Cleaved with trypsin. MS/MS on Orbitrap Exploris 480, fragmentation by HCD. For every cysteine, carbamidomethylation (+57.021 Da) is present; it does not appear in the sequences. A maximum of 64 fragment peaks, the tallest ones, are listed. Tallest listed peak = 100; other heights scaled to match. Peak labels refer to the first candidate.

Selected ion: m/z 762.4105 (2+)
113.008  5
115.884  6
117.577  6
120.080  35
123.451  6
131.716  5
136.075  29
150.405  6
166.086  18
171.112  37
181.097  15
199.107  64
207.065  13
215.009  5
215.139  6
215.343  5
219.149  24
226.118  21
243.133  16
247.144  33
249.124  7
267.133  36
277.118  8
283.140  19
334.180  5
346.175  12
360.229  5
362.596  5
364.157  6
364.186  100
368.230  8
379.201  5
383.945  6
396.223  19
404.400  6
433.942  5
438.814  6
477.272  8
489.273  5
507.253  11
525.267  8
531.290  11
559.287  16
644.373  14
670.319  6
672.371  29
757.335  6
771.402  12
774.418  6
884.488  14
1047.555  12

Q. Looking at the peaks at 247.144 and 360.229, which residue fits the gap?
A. The gap comes to 113.085. The residue that fits is leucine or isoleucine (L/I), residue mass 113.084.

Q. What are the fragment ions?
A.
y1 +F	166.086
y2 +T	267.133
y3 +P	364.186
y4 +L	477.272
b2 +FV	247.144
b3 +I	360.229
b4 +E	489.273
b7 +PQG	771.402
b8 +L	884.488
b9 +Y	1047.555
y2-18	249.124
y3-18	346.175
a2	219.149
internal-GL	171.112
internal-PT-18	181.097
internal-PT	199.107
internal-IE-28	215.139
internal-PQ	226.118
internal-IE	243.133
internal-PQG	283.140
internal-PQGL	396.223
internal-PQGLY	559.287
internal-PQGLYL	672.371
F immonium	120.080
Y immonium	136.075

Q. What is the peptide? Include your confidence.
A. FVIEPQGLYLPTF [confident, 99%]